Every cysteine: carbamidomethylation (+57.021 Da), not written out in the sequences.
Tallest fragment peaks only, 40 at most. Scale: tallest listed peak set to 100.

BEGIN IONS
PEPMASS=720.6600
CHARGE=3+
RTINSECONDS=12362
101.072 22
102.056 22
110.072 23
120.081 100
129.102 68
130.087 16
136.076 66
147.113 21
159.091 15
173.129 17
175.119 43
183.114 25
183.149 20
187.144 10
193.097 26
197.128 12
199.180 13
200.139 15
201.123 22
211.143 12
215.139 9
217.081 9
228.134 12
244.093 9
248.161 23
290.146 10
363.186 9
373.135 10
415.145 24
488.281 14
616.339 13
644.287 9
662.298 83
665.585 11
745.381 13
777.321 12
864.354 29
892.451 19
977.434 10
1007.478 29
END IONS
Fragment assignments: y1 147.113, y2 248.161, y3 363.186, y6 662.298, y7 777.321, y8 864.354, y9 977.434, y1-H2O 129.102, y1-NH3 130.087, y6-H2O 644.287, a2 193.097, int(LS-CO) 173.129, int(LS-H2O) 183.114, int(LS) 201.123, int(SE) 217.081, int(NE) 244.093, int(NEE) 373.135, int(DPSD) 415.145, E immonium 102.056, F immonium 120.081, Y immonium 136.076
Peptide matches: {"GYFNEELSEILSDPSDDTK isolated at M+1": "high"}
PTMs: none
Monoisotopic mass: 2157.9590 Da
Bond coverage: 7 of 18
Protein: Desmoplakin (DSP, P15924)
Organism: Homo sapiens
Precursor neutral mass: 2158.958 Da (M+1 peak)

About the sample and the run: Sample origin: Homo sapiens. Sample details: material: peripheral blood mononuclear cells; treatment: untreated control; extract: nuclear proteins; method: Q Exactive LC-MS/MS. The digest was prepared with trypsin. Ions fragmented via HCD.